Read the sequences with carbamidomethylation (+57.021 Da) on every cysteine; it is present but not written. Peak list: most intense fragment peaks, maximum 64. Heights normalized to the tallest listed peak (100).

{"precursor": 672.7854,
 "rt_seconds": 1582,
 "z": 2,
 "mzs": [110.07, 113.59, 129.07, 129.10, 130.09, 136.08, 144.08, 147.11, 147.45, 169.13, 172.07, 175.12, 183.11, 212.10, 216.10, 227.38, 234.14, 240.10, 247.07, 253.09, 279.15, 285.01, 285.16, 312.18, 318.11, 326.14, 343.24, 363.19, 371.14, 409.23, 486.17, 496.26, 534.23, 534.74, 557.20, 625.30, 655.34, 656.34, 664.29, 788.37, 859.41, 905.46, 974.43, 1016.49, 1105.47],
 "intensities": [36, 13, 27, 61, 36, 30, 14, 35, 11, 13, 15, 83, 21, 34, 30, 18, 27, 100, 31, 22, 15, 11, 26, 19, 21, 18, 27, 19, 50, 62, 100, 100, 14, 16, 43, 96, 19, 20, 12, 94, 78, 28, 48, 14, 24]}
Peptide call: [Gln->pyro-Glu]-QQMDAYESPHR (high)
Mods: cyclisation to pyroglutamate on the N-terminus | Molecular formula: C56H81N17O20S | Intensity explained: 64% | Cleavages seen: 9 of 10 | Observed mass: 1343.556 Da
Peak labels: b2 240.10; y4 496.26; b4 486.17; y5 625.30; y6 788.37; y1 175.12; y7 859.41; y3 409.23; b3 371.14; y8 974.43; b5 557.20; Imm-H 110.07; a2 212.10; internal MD 247.07; Imm-Y 136.08; y9 1105.47; internal MDA 318.11; y2 312.18

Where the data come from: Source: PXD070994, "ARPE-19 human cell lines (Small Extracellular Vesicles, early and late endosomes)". Sample from Homo sapiens. Conditions of this sample: strain: ARPE-19; material: late endosomes; genotype: wild type. Proteins were cut into peptides with trypsin. Mass spectrometer: Q Exactive HF.